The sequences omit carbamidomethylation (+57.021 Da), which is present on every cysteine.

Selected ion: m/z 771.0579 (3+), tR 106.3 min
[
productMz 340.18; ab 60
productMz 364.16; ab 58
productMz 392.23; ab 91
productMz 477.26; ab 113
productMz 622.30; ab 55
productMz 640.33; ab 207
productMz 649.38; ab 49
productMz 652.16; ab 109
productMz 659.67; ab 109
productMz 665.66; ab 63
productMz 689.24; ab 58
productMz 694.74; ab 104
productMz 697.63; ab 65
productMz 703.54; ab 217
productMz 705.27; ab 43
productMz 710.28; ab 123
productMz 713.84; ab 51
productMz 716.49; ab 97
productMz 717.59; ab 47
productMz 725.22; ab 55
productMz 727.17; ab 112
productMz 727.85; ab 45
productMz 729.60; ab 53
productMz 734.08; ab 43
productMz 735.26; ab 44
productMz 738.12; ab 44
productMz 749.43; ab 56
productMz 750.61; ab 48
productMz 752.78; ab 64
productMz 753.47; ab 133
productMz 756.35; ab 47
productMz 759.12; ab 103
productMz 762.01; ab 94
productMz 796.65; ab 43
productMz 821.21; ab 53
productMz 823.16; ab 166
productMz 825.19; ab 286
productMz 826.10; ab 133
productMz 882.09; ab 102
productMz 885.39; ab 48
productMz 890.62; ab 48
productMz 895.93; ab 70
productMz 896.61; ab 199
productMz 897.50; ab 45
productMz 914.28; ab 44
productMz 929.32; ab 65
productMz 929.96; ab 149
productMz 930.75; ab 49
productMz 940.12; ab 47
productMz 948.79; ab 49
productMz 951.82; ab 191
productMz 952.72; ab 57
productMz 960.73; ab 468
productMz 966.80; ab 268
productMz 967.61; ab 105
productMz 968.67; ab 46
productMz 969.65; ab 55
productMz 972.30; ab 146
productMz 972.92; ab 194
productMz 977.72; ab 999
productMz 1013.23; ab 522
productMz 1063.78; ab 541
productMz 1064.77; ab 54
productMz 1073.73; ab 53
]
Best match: NATAPPDLRAELGKDLQEPEF (very strong)
Matched intensity: 39%; Cleavages seen: 6 of 20; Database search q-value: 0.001; From protein: Histamine N-methyltransferase (HNMT, P50135); Taxon: Homo sapiens; Measured neutral mass: 2310.152 Da; Order not fixed by the main ion series: N1-A2, P5-Q17, P19-E20
Peak identities:
- b4-H2O, 340.18
- y3, 392.23
- y17+++, 652.16
- y14++ or b16-H2O++, 823.16
- b17++, 895.93
- b18++, 960.73
- y17++, 977.72
- y18++, 1013.23
- y19++, 1063.78
- b20++, 1073.73

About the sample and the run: Sampled organism(s): Homo sapiens. The study asks whether a non-polymerizing form of uromodulin that keeps the external hydrophobic patch (THP+EHP) exists in urine and serum. Uromodulin was immunoprecipitated from human urine (after removing polymerizing THP) or from serum and digested with trypsin or chymotrypsin to map its C terminus by LC-MS/MS with different fragmentation modes. Sample details: method: Orbitrap Fusion Lumos, chymotrypsin digest, CID. Enzyme: chymotrypsin. Frag. method: CID. The fragment scans are low resolution (about ±0.5 m/z).